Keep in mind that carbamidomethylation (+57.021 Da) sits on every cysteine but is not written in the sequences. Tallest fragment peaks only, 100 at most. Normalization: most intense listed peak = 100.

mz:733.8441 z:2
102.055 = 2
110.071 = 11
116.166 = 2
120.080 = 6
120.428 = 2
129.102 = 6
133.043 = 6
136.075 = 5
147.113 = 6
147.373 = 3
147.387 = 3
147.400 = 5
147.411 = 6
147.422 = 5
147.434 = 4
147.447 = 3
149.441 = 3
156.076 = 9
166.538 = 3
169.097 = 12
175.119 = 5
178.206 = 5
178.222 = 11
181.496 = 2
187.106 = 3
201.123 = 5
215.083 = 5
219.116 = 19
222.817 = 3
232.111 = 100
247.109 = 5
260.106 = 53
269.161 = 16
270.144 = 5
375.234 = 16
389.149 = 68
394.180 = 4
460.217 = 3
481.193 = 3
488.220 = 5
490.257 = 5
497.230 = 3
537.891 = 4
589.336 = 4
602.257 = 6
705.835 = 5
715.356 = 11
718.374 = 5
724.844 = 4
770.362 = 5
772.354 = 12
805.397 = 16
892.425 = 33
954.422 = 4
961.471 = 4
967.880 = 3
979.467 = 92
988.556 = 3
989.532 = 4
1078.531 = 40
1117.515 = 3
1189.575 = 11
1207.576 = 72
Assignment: VCEVSSSEVDSLR (possible, 60%) or VECVSSSEVDSLR (unlikely, 15%) or something else (unlikely, 25%)
Fragment ions for the leading candidate: a2 at 232.11; y9 at 979.47; y11 at 1207.58; b3 at 389.15; b2 at 260.11; y10 at 1078.53; y8 at 892.43; y3 at 375.23; y7 at 805.40; internal VS-H2O at 169.10; y11-H2O at 1189.58; imm. C(cam) at 133.04; y6 at 718.37; b4 at 488.22; y1 at 175.12; y4 at 490.26; internal SL at 201.12; precursor-H2O^2+ at 724.84; y9-H2O at 961.47; y5 at 589.34; a4 at 460.22; internal VS at 187.11; imm. E at 102.06

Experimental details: The sample: run type: standard; material: synthetic tryptic peptide pool. MS instrument: Orbitrap Fusion ETD | fragmentation: HCD. The sample consists of synthetic peptides.